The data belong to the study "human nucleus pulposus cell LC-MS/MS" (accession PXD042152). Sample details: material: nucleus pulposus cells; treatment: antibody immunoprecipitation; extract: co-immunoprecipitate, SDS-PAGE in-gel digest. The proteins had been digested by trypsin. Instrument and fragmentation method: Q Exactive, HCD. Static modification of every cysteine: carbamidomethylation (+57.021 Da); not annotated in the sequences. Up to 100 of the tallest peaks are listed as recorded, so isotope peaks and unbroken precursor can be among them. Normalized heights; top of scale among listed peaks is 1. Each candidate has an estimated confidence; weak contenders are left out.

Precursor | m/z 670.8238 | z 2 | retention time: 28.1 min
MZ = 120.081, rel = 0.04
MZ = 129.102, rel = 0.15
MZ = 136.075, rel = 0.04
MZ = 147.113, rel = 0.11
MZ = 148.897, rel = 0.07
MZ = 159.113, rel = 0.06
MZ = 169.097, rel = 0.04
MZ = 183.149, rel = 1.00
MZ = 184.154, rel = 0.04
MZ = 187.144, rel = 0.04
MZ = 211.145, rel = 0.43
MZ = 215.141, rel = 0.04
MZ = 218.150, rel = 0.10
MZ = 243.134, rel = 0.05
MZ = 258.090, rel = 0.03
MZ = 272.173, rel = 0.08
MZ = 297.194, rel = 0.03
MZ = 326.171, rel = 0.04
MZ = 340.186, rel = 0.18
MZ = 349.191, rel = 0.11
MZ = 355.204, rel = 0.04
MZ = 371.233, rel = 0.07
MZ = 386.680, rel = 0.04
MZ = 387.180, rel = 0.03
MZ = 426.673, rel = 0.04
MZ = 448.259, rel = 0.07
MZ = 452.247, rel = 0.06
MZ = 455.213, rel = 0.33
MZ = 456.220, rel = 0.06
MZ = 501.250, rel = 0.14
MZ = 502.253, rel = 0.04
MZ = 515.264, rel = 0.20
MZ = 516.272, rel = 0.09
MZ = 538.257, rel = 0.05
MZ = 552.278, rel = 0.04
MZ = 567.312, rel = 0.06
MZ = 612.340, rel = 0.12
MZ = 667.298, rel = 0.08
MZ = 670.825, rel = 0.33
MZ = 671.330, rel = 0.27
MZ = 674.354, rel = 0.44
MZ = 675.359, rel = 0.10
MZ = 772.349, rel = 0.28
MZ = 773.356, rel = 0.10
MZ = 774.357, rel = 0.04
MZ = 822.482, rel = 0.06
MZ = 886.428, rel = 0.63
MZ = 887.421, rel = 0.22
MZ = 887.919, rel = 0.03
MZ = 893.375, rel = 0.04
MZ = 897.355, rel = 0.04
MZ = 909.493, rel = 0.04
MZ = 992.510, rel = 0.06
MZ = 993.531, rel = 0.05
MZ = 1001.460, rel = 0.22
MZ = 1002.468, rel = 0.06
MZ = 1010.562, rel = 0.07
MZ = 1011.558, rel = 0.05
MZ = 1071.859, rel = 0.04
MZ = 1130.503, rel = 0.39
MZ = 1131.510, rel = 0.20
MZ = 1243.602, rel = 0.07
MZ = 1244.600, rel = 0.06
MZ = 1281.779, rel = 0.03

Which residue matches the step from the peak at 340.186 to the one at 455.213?
Peak-to-peak difference 115.027; matches aspartate (D), residue mass 115.027.

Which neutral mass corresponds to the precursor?
Applying (m/z − 1.00728) × 2 yields 1339.633 Da.

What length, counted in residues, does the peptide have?
12 residues long.

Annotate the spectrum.
129.102 -> y1-H2O, 147.113 -> y1, 183.149 -> a2, 184.154 -> a2 isotope, 211.145 -> b2, 215.141 -> int. IE-CO, 218.150 -> y2, 243.134 -> int. IE, 326.171 -> int. PEV, 340.186 -> b3, 349.191 -> y3, 386.680 -> y7-NH3^2, 387.180 -> y7-NH3^2 isotope, 448.259 -> y4, 455.213 -> b4, 456.220 -> b4 isotope, 667.298 -> b6, 670.825 -> parent^2, 671.330 -> parent^2 isotope, 674.354 -> y6, 675.359 -> y6 isotope, 772.349 -> y7-NH3, 773.356 -> y7-NH3 isotope, 774.357 -> y7-NH3 2nd isotope, 886.428 -> y8, 1001.460 -> y9, 1002.468 -> y9 isotope, 1130.503 -> y10, 1131.510 -> y10 isotope

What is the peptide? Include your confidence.
PIEDPDPEVMAK (confidence 99%)

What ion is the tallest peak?
m/z 183.149, ion a2, the first 2 residues (PI), charge 1+, minus CO.